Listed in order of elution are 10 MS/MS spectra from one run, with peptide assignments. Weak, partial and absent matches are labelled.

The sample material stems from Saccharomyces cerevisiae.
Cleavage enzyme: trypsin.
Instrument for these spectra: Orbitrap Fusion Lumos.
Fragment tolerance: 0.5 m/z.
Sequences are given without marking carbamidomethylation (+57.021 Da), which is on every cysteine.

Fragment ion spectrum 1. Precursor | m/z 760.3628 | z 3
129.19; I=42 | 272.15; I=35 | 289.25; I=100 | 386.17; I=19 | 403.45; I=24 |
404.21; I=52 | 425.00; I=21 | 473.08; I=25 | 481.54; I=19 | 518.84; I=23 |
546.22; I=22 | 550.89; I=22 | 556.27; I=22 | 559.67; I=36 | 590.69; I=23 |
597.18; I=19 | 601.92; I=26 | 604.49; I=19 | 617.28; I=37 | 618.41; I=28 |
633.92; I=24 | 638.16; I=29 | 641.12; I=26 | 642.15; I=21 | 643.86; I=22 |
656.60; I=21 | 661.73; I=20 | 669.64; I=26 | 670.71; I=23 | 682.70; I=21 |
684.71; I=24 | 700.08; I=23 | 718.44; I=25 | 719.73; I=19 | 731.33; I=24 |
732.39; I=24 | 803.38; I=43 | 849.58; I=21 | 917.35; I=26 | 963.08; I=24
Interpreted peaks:
  289.25 y2
  404.21 y3
  803.38 y7
  617.28 b6-H2O
  272.15 y2-NH3
  917.35 y8
  718.44 b7-H2O
  849.58 b8
  386.17 y3-H2O
Peptide call: ATPHNNTINGNNNNANTIN[+0.9840]NR, 55%; else ATPHNNTINGNNNNAN[+0.9840]TINNR, 30%

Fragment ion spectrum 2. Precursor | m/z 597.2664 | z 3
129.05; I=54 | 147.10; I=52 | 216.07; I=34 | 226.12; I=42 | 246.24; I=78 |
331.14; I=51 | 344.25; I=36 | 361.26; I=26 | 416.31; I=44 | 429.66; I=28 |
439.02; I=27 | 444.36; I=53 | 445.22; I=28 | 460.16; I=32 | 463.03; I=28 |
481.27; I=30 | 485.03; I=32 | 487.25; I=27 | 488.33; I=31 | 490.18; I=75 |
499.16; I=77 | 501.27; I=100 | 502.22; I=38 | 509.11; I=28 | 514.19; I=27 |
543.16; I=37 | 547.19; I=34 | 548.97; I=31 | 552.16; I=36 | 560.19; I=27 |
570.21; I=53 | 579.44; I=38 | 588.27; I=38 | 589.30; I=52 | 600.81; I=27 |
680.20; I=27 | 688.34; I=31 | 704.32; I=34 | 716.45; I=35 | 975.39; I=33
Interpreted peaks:
  501.27 b5
  246.24 y2
  490.18 y4
  129.05 y1-H2O or a1
  444.36 b4
  589.30 y5
  147.10 y1
  331.14 b3
  416.31 b8^2
  226.12 b2-H2O
  502.22 b5 isotope
  588.27 b6
  543.16 b10^2
  716.45 b7
  216.07 a2
  704.32 y6
  488.33 y9-H3PO4^2
  600.81 b11^2
  361.26 y3
Peptide call: RSSIGSQDS[+79.9663]SDVEDVK at M+1, 65%; else RSSIGSQDSS[+79.9663]DVEDVK at M+1, 30%

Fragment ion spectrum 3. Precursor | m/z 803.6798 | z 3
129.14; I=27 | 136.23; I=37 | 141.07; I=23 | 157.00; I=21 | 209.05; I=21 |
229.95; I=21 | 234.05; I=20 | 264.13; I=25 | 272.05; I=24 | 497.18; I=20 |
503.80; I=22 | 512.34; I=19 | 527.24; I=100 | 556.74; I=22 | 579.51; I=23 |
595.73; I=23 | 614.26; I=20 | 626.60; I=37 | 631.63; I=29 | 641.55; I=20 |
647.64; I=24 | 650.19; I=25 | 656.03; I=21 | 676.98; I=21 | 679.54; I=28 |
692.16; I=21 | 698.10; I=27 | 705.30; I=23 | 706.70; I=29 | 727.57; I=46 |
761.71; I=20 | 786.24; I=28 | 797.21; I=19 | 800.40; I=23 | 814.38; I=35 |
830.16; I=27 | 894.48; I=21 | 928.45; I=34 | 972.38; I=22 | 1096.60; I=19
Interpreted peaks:
  527.24 y5
  727.57 y7
  814.38 y8
  928.45 y9
  264.13 y5^2
  272.05 y2
  157.00 y1-H2O
Peptide call: SDESAHTSSS[+79.9663]PEANNSSLPASPR at M+1, 35%; else S[+79.9663]DESAHTSSSPEANNSSLPASPR at M+1, 25%; else SDES[+79.9663]AHTSSSPEANNSSLPASPR at M+1, 10%; else SDESAHTS[+79.9663]SSPEANNSSLPASPR at M+1, 5%

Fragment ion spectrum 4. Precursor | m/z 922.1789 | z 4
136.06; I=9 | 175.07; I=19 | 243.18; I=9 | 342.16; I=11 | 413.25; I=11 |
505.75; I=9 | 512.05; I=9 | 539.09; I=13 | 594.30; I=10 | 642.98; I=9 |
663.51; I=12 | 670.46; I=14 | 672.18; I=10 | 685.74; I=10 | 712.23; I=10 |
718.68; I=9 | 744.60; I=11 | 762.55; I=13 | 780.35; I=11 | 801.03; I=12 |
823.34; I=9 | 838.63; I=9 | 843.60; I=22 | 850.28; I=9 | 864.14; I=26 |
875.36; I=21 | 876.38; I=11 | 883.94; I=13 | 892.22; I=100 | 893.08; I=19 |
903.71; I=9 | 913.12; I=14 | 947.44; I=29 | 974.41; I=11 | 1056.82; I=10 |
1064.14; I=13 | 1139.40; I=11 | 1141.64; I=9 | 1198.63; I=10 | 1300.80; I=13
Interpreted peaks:
  892.22 y17^2
  843.60 y16^2 or y24^3
  875.36 y8
  175.07 y1
  780.35 b14^2
  974.41 y9
  1139.40 b10-H2O
  876.38 y8 isotope
  685.74 y13^2
  1198.63 y11
  136.06 imm(Y)
  850.28 b7-H2O
Peptide call: TYS[+79.9663]PHTTSTTVTTTTNQPPFAATSHVATNNNADR at M+1, 35%; else TY[+79.9663]SPHTTSTTVTTTTNQPPFAATSHVATNNNADR at M+1, 20%; else TYSPHTTS[+79.9663]TTVTTTTNQPPFAATSHVATNNNADR at M+1, 5%

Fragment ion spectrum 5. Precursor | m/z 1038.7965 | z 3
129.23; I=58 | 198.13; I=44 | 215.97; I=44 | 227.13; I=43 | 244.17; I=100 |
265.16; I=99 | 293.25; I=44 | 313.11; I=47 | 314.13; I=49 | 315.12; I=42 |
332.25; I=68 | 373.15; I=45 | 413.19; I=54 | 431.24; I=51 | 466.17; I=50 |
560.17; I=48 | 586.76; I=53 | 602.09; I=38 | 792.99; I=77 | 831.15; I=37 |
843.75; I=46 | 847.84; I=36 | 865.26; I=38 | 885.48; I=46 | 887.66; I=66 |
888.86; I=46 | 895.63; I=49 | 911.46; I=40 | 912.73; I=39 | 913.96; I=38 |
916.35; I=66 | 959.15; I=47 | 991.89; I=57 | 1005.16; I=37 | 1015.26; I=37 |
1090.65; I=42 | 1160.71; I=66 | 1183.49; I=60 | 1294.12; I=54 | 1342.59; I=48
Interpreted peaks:
  244.17 b2
  332.25 y3
  1160.71 y10
  916.35 y8
  413.19 y4-H2O or b4-NH3
  431.24 y4
  895.63 y23^3
  314.13 y3-H2O or b3-NH3
  560.17 y5
Peptide call: QDSVANNEEDVTENKS[+79.9663]IEDVQEEVQGK at M+1, 45%; else QDS[+79.9663]VANNEEDVTENKSIEDVQEEVQGK at M+1, 30%; else QDSVANNEEDVT[+79.9663]ENKSIEDVQEEVQGK at M+1, 10%

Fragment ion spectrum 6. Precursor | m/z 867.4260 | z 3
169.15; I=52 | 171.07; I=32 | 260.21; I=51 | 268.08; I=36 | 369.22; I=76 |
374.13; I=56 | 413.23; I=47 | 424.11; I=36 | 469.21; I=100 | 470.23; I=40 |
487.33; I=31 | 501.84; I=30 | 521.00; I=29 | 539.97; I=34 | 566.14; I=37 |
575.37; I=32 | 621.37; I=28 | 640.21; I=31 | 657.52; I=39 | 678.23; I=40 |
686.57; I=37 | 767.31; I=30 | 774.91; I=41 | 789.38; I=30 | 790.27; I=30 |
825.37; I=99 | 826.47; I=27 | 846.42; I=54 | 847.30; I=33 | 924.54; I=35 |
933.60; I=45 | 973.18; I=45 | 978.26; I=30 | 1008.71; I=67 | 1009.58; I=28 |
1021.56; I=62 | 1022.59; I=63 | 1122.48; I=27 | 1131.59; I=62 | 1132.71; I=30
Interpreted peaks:
  469.21 b4-H2O
  369.22 y3
  1008.71 y20-H3PO4^2
  1131.59 y11
  374.13 b3
  846.42 y8
  260.21 b2
  933.60 y9
  973.18 y19-H3PO4^2 or y18^2
  470.23 b4-H2O isotope
  686.57 b13-H3PO4^2
  847.30 y8 isotope
  487.33 b4
  789.38 y7
  1132.71 y11 isotope
  978.26 b8
  1122.48 y22-H3PO4^2
Peptide call: MQNIAPS[+79.9663]RSSESTPTSGPPLLPPR, 90%

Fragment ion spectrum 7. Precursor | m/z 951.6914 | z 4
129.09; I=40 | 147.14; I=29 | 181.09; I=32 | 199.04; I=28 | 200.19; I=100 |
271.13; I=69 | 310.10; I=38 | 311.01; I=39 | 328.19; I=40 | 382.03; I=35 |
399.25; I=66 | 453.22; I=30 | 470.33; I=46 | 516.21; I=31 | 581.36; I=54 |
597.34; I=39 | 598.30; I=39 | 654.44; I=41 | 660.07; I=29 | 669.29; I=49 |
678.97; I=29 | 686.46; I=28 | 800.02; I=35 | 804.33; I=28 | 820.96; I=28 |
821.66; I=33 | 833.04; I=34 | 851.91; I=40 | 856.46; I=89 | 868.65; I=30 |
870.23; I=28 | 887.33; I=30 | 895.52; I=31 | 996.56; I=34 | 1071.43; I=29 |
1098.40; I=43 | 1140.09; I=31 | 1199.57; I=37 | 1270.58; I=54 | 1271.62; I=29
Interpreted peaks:
  200.19 b2
  856.46 y7
  271.13 b3
  399.25 b4
  1270.58 y11
  581.36 b6-NH3
  669.29 b7
  470.33 b5
  1098.40 y9
  654.44 y5
  129.09 y1-H2O
  598.30 b6
  310.10 y2
  1199.57 y10
  996.56 b10
  453.22 b5-NH3
  868.65 b9
  1271.62 y11 isotope
  147.14 y1
Peptide call: AQAQAQAQAQSQAQTSIEALT[+79.9663]PTEATNQSDTNEYK at M+1, 45%; else AQAQAQAQAQS[+79.9663]QAQTSIEALTPTEATNQSDTNEYK at M+1, 15%; else AQAQAQAQAQSQAQTS[+79.9663]IEALTPTEATNQSDTNEYK at M+1, 15%; else AQAQAQAQAQSQAQT[+79.9663]SIEALTPTEATNQSDTNEYK at M+1, 10%

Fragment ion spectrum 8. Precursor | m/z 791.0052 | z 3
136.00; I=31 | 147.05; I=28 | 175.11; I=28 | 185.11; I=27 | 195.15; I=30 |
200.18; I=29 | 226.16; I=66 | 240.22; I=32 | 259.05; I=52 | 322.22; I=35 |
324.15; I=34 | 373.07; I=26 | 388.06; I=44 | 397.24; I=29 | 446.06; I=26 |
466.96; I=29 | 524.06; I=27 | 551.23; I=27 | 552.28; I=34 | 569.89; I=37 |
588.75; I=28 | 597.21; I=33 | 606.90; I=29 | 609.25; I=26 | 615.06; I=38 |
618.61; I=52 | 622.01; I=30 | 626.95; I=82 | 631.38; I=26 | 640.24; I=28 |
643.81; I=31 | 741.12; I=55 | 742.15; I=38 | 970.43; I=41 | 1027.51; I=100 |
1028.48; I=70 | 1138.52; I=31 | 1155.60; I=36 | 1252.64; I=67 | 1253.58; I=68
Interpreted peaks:
  1027.51 y8
  626.95 y10^2
  1028.48 y8 isotope
  1252.64 y10
  970.43 y7
  1155.60 y9
  322.22 y2
  136.00 imm(Y)
  640.24 b5
  175.11 y1
  551.23 b4-H2O
Peptide call: EM[+15.9949]EYALS[+79.9663]PTPQGNDYQQFR at M+1, 75%; else EM[+15.9949]EYALSPT[+79.9663]PQGNDYQQFR at M+1, 15%

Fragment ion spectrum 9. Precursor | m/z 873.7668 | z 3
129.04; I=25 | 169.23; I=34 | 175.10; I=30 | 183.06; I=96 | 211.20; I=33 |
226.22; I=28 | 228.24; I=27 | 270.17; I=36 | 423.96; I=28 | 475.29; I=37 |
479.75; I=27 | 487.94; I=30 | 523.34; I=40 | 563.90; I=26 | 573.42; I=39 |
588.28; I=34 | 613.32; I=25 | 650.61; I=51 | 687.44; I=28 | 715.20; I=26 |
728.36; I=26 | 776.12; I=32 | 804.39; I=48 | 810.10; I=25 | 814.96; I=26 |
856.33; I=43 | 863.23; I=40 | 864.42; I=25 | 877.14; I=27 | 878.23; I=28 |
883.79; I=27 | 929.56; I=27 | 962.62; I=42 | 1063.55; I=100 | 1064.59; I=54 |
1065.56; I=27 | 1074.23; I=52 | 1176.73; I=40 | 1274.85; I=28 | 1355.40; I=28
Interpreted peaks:
  1063.55 y11
  1064.59 y11 isotope
  804.39 y8
  962.62 y10
  1176.73 y12
  475.29 y5
  270.17 b3-H2O
  588.28 y6
  175.10 b2
  129.04 y1-H2O
Peptide call: SSLNKYDSPVSS[+79.9663]PITSASELGSIAK at M+1, 35%; else SSLNKYDS[+79.9663]PVSSPITSASELGSIAK at M+1, 30%; else SSLNKYDSPVS[+79.9663]SPITSASELGSIAK at M+1, 20%

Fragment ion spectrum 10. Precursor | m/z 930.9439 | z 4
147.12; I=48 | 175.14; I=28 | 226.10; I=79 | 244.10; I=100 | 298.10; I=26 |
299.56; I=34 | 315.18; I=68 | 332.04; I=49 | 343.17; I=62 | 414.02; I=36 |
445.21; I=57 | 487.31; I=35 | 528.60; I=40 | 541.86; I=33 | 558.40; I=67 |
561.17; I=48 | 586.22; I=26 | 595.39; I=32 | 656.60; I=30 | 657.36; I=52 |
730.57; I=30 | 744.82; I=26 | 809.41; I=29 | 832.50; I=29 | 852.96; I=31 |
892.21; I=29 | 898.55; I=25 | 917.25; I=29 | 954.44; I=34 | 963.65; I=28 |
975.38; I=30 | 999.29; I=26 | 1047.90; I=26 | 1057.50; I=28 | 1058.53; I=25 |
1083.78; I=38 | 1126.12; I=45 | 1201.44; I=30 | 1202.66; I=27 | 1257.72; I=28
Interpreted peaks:
  244.10 b3-H2O
  558.40 y5
  343.17 b4-H2O
  445.21 y4
  657.36 y6
  332.04 y3
  147.12 y1
  809.41 y8-H2O
  892.21 b17^2
  917.25 b10-NH3
  175.14 b2
  1057.50 b20^2
Peptide call: SSSVPSSTNSHNLQNENSNEGNVS[+79.9663]LDNGLVLIQGK at M+1, 30%; else SSS[+79.9663]VPSSTNSHNLQNENSNEGNVSLDNGLVLIQGK at M+1, 15%; else SSSVPSSTNSHNLQNENS[+79.9663]NEGNVSLDNGLVLIQGK at M+1, 10%; else SSSVPSSTNSHNLQNENS[+79.9663]NEGNVSLDN[+0.9840]GLVLIQGK, 5%